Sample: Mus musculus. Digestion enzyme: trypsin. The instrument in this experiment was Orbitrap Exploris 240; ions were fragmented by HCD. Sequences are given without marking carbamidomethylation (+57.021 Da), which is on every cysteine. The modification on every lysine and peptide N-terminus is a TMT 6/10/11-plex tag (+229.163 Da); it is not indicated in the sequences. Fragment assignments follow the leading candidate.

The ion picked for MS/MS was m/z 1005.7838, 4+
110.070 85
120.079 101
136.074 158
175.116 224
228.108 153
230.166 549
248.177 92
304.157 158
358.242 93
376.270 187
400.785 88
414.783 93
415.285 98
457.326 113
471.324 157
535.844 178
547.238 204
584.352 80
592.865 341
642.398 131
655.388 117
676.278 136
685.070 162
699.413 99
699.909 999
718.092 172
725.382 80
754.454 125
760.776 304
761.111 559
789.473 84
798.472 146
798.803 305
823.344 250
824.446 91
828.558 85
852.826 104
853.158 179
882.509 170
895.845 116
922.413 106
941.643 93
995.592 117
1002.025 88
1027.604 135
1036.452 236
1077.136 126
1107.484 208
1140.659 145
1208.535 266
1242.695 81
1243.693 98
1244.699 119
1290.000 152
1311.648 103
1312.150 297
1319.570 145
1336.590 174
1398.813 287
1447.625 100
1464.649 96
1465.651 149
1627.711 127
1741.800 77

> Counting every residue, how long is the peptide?
The peptide has 29 residues.

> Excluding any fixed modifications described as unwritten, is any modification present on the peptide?
No, none.

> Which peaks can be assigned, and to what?
175.116 y1; 304.157 y2; 547.238 y4; 676.278 y5; 823.344 y6; 922.413 y7; 1036.452 y8; 1107.484 y9; 1208.535 y10; 1336.590 y11; 1464.649 y12; 1627.711 y13; 1311.648 y20^2; 358.242 b3^2; 828.558 b4; 414.783 b4^2; 941.643 b5; 471.324 b5^2; 535.844 b6^2; 592.865 b7^2; 642.398 b8^2; 1398.813 b9; 699.909 b9^2; 685.070 b13^3; 718.092 b14^3; 1140.659 b15^2; 760.776 b15^3; 798.472 b16^3; 852.826 b17^3; 1319.570 y11-NH3; 1447.625 y12-NH3; 584.352 b7-NH3^2; 655.388 int. PEKA; 754.454 int. PEKAV; 882.509 int. PEKAVQ; 120.079 F immonium; 136.074 Y immonium; 230.166 tag ion; 415.285 b4^2 isotope; 761.111 b15^3 isotope; 798.803 b16^3 isotope; 853.158 b17^3 isotope; 1312.150 y20^2 isotope; 1465.651 y12 isotope

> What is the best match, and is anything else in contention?
AGKLIENVDPEKAVQLYQQTANVFENEER
Posterior probability: 99%
Competing matches: none

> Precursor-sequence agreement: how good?
The computed m/z is 1005.7966; the error is therefore -12.7 ppm.

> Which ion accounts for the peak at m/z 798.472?
Ion: b16^3. m/z: 798.472. Corresponds to the first 16 residues (AGKLIENVDPEKAVQL), charge 3+.

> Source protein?
Gamma-soluble NSF attachment protein (Napg, Q9CWZ7), residues 121 to 149.

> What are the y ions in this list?
y1, y2, y4, y5, y6, y7, y8, y9, y10, y11, y12, y13 and y20.